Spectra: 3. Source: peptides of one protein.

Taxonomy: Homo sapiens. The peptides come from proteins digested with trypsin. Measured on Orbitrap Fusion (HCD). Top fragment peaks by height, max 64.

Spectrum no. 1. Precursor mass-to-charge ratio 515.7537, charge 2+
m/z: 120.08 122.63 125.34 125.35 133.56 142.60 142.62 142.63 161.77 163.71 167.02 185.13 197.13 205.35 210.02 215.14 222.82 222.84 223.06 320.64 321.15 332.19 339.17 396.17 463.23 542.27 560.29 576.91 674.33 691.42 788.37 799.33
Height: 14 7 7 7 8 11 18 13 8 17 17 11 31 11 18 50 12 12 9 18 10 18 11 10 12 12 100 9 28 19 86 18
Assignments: 120.08 = imm(F); 185.13 = y1; 215.14 = a2; 332.19 = y2; 339.17 = b3-H2O; 463.23 = y3; 560.29 = y4; 674.33 = y5; 788.37 = y6
Possible sequences: {"EINNPMFR[Label:13C(6)15N(4)]": 0.99}

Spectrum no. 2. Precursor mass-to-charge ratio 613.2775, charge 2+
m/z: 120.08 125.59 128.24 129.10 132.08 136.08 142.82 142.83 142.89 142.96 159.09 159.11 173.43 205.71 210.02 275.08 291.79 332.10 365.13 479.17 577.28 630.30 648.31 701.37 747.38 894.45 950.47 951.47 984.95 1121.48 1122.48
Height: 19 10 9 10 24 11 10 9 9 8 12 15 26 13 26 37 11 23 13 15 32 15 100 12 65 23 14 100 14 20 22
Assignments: 120.08 = imm(F); 275.08 = b2; 332.10 = b3; 365.13 = internal C[Carbamidomethyl]GF; 479.17 = b4; 577.28 = y4; 648.31 = y5; 747.38 = y6; 894.45 = y7; 951.47 = y8
Possible sequences: {"NC[Carbamidomethyl]GFVAFMNR[Label:13C(6)15N(4)]": 0.99}

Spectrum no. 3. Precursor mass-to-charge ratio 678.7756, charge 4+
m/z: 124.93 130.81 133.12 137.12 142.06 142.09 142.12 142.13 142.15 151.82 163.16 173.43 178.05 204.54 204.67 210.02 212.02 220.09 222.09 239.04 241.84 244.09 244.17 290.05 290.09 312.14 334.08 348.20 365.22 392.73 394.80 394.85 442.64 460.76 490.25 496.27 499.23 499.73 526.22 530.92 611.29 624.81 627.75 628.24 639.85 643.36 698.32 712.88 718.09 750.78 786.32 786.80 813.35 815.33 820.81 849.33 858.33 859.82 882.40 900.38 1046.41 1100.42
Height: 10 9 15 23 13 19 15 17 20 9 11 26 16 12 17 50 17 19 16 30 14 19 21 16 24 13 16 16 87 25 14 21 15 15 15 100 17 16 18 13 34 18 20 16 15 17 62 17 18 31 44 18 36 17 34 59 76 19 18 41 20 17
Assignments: 290.09 = b3; 348.20 = y3-NH3; 365.22 = y3; 496.27 = y4; 499.23 = y9 2+; 526.22 = b5; 611.29 = y5; 627.75 = b13 2+; 698.32 = y6; 750.78 = b15 2+; 786.32 = b16 2+; 813.35 = y7; 820.81 = b17-H2O 2+; 849.33 = b18-H2O 2+; 858.33 = b18 2+; 900.38 = y8; 1046.41 = b11
Possible sequences: {"SSDVHSSGSSDAHMDASGPSDSDMPSR[Label:13C(6)]": 0.99}

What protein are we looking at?
U2 snRNP-associated SURP motif-containing protein (U2SURP, O15042).

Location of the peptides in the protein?
SSDVHSSGSSDAHMDASGPSDSDMPSR (18-44), NCGFVAFMNR (319-328), EINNPMFR (453-460).

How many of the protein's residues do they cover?
45 of 1029 residues, which is 4%.